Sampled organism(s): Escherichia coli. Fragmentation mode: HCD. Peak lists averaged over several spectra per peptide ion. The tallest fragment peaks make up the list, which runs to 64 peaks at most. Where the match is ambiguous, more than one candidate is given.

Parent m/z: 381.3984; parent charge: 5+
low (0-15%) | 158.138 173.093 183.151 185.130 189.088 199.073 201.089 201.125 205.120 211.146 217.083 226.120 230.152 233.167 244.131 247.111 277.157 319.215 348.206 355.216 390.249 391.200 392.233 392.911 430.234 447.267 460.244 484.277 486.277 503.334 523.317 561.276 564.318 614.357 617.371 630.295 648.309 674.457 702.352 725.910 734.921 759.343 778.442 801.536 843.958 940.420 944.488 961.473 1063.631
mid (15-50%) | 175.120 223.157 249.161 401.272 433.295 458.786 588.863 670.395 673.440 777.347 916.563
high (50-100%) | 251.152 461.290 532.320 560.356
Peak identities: 173.09 a2, 175.12 y1, 189.09 internal SE-CO, 199.07 internal SE-H2O, 201.09 b2, 201.13 internal LS, 217.08 internal SE, 244.13 internal DK, 249.16 internal YL-CO, 277.16 internal YL, 355.22 y9(3+), 390.25 y3, 391.20 internal FDK, 392.91 y10(3+), 401.27 y7(2+), 447.27 y11(3+), 458.79 y8(2+), 503.33 y4, 523.32 y9-H2O(2+), 532.32 y9(2+), 560.36 y5, 588.86 y10(2+), 670.40 y11(2+), 673.44 y6, 725.91 y12-H2O(2+), 734.92 y12(2+), 801.54 y7, 916.56 y8, 1063.63 y9
Peptide: AEM(+15.99)SEYLFDKLGLSKR (confidence 99%)
Calculated mass: 1901.9557 Da
Intensity explained: 54%
Backbone bonds with an ion: 12 of 15
Protein match: Integration host factor subunit alpha (ihfA, P0A6X7)
Location: 6-21
Order taken from the database: A1-E2, M3-S4, S14-K15